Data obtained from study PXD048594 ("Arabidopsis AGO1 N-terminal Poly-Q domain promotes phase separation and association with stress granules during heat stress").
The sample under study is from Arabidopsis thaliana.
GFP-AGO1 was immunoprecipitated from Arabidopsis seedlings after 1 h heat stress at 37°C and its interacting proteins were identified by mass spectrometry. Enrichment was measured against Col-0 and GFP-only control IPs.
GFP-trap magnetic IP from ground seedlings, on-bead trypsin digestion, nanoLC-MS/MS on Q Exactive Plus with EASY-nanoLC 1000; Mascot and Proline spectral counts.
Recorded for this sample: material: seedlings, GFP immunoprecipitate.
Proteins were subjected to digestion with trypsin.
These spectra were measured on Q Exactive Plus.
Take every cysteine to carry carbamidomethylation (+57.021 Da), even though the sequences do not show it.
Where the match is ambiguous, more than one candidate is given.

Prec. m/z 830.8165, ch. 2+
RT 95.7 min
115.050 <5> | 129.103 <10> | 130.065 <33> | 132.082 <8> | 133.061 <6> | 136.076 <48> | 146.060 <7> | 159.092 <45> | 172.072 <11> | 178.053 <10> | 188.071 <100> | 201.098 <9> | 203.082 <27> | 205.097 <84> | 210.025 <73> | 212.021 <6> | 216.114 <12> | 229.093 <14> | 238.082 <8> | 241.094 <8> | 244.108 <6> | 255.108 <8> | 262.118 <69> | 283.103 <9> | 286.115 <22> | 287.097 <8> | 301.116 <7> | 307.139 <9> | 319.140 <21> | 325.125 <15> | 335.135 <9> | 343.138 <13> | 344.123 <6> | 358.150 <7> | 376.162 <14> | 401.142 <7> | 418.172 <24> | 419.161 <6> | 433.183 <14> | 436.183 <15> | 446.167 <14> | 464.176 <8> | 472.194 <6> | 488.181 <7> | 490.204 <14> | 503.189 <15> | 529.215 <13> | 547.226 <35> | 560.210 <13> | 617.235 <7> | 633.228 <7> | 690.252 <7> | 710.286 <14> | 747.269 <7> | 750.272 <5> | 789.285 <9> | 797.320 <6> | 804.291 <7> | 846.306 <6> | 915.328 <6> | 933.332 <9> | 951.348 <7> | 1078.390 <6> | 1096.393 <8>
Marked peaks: y1 = 205.10, y2 = 262.12, y3 = 319.14, y4 = 376.16, y5 = 433.18, y6 = 490.20, y7 = 547.23, y8 = 710.29, y9 = 797.32, b4 = 301.12, b5 = 464.18, b9 = 750.27, b12 = 951.35, y2-18 = 244.11, y4-18 = 358.15, b4-18 = 283.10, b5-18 = 446.17, b6-18 = 503.19, b7-18 = 560.21, b8-18 = 617.24, b10-18 = 789.29, b11-18 = 846.31, b12-18 = 933.33, b13-18 = 1096.39, a5 = 436.18, int GG = 115.05, int GGG = 172.07, int GGGG = 229.09, int GGGD = 287.10, int GGGY = 335.14, Imm-Y = 136.08, Imm-W = 159.09
ID: EGGGYGGGDGGSYGGGGGGW 0.99
PTMs: none
Molecular formula: C69H89N21O28
Monoisotopic mass: 1659.6186 Da
Precursor mass error: -0.1 ppm
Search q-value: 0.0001
Neutral mass: 1659.618 Da
Residues whose order the peaks leave open: E1-G4, G6-D9